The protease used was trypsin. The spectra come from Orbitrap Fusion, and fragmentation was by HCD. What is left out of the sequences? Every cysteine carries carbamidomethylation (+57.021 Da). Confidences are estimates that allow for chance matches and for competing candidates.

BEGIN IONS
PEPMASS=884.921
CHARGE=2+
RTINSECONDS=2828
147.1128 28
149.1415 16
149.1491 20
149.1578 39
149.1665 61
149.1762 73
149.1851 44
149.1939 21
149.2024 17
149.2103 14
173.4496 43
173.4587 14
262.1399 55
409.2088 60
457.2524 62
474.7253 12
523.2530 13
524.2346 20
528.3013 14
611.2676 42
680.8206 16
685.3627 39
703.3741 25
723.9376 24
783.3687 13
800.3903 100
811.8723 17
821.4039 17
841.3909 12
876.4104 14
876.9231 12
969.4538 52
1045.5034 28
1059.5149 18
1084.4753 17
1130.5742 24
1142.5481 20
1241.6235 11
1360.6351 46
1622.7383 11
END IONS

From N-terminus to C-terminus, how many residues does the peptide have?
The peptide is 16 residues long.

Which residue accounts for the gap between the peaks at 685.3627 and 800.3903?
For a gap of 115.0276, the match is asparagine (N) with deamidation, with residue mass 115.0269.

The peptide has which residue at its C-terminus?
K (lysine).

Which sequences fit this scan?
RKGDVEN[Deamidated]GTTVSDFDK
Chance of being right: 99%

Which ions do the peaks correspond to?
800.3903 b7; 457.2524 b4; 409.2088 y3; 262.1399 y2; 969.4538 y9; 1360.6351 b13; 611.2676 y5; 685.3627 b6; 147.1128 y1; 524.2346 y4; 1059.5149 b10; 811.8723 b15++; 1084.4753 y10; 680.8206 b13++; 876.4104 p-NH3++; 783.3687 b7-NH3; 1622.7383 b15

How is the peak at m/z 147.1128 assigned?
The identity of the m/z 147.1128 peak is y1: the last residue (K), charge 1+.

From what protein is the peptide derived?
Elongation factor G (HMPREF3221_00099, A0A133PEA7), residues 40 to 55; number of other genes with the same peptide: 1.

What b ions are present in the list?
b4, b6, b7, b10, b13 and b15.

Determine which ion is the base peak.
The identity of the m/z 800.3903 peak is b7: the first 7 residues (RKGDVEN), charge 1+.